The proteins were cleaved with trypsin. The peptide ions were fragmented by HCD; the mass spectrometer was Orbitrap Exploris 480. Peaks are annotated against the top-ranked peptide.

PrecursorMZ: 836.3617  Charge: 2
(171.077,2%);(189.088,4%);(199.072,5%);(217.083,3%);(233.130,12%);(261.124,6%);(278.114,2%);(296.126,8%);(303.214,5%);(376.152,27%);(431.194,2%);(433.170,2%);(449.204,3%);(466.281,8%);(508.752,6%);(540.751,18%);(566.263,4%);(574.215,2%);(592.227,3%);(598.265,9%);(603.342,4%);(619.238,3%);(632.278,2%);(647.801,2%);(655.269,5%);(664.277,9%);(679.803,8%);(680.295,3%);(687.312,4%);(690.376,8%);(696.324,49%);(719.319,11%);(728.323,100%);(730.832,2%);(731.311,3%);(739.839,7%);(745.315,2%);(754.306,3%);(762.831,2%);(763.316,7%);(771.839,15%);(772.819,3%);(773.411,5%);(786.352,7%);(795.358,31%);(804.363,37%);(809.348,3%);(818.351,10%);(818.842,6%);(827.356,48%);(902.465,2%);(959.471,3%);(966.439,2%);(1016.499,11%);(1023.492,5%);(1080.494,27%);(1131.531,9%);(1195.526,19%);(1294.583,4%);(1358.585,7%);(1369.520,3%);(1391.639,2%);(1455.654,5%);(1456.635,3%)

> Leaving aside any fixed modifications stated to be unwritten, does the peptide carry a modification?
Yes, it is modified: oxidation on M9.

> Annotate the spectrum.
m/z 189.088: a2
m/z 199.072: b2-H2O
m/z 217.083: b2
m/z 233.130: int. PY-CO
m/z 261.124: int. PY
m/z 296.126: b3-H2O
m/z 303.214: y2
m/z 376.152: int. PYD
m/z 466.281: y3
m/z 508.752: y9-CH4SO++
m/z 540.751: y9++
m/z 566.263: y10-CH4SO++
m/z 574.215: b5-H2O
m/z 592.227: b5
m/z 598.265: y10++
m/z 603.342: y4
m/z 619.238: int. PYDGGE
m/z 647.801: y11-CH4SO++
m/z 679.803: y11++
m/z 690.376: y5
m/z 696.324: y12-CH4SO++
m/z 719.319: y12-H2O++
m/z 728.323: y12++
m/z 739.839: y13-CH4SO++
m/z 754.306: b13-H2O++
m/z 762.831: y13-H2O++
m/z 763.316: b13++
m/z 771.839: y13++
m/z 773.411: y6-CH4SO
m/z 804.363: prec-CH4SO++
m/z 827.356: prec-H2O++
m/z 959.471: y8-CH4SO
m/z 966.439: y7
m/z 1016.499: y9-CH4SO
m/z 1080.494: y9
m/z 1131.531: y10-CH4SO
m/z 1195.526: y10
m/z 1294.583: y11-CH4SO
m/z 1358.585: y11
m/z 1369.520: b12
m/z 1391.639: y12-CH4SO
m/z 1455.654: y12

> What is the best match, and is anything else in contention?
{"ESPYDGGEM[+15.9949]SHYRK": "confident, 99%"}

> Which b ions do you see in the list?
b2, b5, b12 and b13.

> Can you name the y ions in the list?
y2, y3, y4, y5, y7, y9, y10, y11, y12 and y13.

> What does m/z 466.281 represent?
The ion y3 gives the peak at m/z 466.281; it corresponds to the last 3 residues (YRK), charge 1+.

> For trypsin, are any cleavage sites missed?
Yes, 1; the enzyme did not cut after R13.